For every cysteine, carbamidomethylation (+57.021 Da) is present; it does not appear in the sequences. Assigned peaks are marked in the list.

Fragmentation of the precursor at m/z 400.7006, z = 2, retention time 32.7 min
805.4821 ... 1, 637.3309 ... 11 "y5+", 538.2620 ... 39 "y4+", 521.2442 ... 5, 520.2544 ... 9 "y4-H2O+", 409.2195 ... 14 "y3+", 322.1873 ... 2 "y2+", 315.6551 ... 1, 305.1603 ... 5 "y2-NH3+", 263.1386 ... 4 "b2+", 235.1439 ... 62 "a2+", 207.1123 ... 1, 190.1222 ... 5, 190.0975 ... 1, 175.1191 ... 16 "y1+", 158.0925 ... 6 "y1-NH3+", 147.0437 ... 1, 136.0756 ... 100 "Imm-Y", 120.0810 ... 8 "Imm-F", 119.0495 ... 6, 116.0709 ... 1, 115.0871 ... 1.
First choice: YVESFR (99%)
Elemental formula: C37H53N9O11
Error: +0.2 ppm
Bond coverage: 5 of 5
Protein: Histamine N-methyltransferase (HNMT, P50135)
Protein positions: 15-20
Protein's organism: Homo sapiens
Observed mass: 799.387 Da
Residues whose order the peaks leave open: none

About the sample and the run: The sample derives from Homo sapiens. The proteins underwent trypsin digestion. Which fragmentation method? HCD.